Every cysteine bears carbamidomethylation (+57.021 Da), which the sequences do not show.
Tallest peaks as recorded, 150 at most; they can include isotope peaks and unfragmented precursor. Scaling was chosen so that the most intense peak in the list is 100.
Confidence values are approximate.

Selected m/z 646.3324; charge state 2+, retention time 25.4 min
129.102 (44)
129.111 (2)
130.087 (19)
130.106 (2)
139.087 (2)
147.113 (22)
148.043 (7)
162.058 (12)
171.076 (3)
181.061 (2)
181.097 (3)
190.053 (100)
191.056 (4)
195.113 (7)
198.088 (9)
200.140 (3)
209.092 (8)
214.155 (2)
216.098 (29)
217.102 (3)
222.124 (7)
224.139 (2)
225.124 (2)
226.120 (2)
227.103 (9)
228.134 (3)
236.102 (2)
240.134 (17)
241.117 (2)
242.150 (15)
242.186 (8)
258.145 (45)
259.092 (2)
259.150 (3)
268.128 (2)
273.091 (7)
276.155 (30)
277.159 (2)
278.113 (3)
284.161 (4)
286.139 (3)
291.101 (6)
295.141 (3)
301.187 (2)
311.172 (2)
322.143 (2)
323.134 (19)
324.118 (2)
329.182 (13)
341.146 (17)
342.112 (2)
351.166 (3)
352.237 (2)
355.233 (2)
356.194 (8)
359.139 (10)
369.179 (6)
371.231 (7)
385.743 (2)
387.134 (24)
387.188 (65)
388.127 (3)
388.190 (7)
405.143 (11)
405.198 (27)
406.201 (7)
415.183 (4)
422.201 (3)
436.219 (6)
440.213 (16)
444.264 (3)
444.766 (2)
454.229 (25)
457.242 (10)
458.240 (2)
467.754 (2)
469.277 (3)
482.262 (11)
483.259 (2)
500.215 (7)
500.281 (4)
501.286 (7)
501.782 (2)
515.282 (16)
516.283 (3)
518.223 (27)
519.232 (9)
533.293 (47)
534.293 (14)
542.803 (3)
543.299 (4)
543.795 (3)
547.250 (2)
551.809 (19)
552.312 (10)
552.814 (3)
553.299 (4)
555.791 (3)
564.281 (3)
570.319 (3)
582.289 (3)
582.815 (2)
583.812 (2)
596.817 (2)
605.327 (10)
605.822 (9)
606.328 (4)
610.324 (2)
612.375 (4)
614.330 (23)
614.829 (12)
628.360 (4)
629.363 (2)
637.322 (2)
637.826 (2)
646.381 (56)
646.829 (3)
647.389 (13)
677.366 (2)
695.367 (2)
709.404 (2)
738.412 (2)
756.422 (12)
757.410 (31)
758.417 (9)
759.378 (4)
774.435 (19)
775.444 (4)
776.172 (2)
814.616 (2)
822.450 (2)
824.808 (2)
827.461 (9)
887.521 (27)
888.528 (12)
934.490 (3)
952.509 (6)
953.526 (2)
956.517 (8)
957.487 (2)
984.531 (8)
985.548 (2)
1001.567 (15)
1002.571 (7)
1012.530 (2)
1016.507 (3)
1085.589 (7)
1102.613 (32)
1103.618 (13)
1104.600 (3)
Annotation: 129.102 = y1-H2O | 130.087 = y1-NH3 | 130.106 = y1-H2O isotope | 147.113 = y1 | 162.058 = a1 | 190.053 = b1 | 191.056 = b1 isotope | 198.088 = TN-H2O internal | 200.140 = NL-CO internal | 214.155 = LQ-CO internal | 216.098 = TN internal | 217.102 = TN internal isotope | 227.103 = b2-CH4SO | 228.134 = NL internal | 242.150 = LQ internal | 242.186 = IK internal | 258.145 = y2-H2O | 259.092 = EE internal | 259.150 = y2-H2O isotope | 273.091 = b2-H2O | 276.155 = y2 | 277.159 = y2 isotope | 291.101 = b2 | 311.172 = TNL-H2O internal | 329.182 = TNL internal | 341.146 = b3-CH4SO | 355.233 = LQI internal | 356.194 = NLQ internal | 371.231 = IKE internal | 387.134 = b3-H2O | 387.188 = y3-H2O | 388.190 = y3-H2O isotope | 405.143 = b3 | 405.198 = y3 | 406.201 = y3 isotope | 444.264 = y7++ | 444.766 = y7++ isotope | 454.229 = b4-CH4SO | 457.242 = TNLQ internal | 469.277 = NLQI internal | 500.215 = b4-H2O | 501.286 = y8++ | 515.282 = y4-H2O | 516.283 = y4-H2O isotope | 518.223 = b4 | 519.232 = b4 isotope | 533.293 = y4 | 534.293 = y4 isotope | 542.803 = y9-H2O++ | 543.299 = y9-NH3++ | 543.795 = y9-NH3++ isotope | 551.809 = y9++ | 552.312 = y9++ isotope | 552.814 = y9++ 2nd isotope | 582.289 = b5-CH4SO | 614.330 = precursor-CH4SO++ | 614.829 = precursor-CH4SO++ isotope | 628.360 = y5-H2O | 629.363 = y5-H2O isotope | 637.322 = precursor-H2O++ | 637.826 = precursor-H2O++ isotope | 695.367 = b6-CH4SO | 756.422 = y6-H2O | 757.410 = y6-NH3 | 758.417 = y6-NH3 isotope | 759.378 = b6 | 774.435 = y6 | 775.444 = y6 isotope | 887.521 = y7 | 888.528 = y7 isotope | 952.509 = b8-CH4SO | 984.531 = y8-NH3 | 1001.567 = y8 | 1002.571 = y8 isotope | 1016.507 = b8 | 1085.589 = y9-NH3 | 1102.613 = y9 | 1103.618 = y9 isotope
Putative peptide: [Acetyl]-M[Oxidation]TNLQIKEEK
Conf.: almost certain, 99%
Modified residues: acetylation on the N-terminus and oxidation on M1
Molecular formula: C54H94N14O20S
Monoisotopic mass: 1290.6490 Da
Matched intensity: 75%
Cleavages seen: 8 of 9
Protein's organism: Homo sapiens
Measured neutral mass: 1290.650 Da

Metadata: The sample analysed here came from Homo sapiens. Acquired with HCD fragmentation.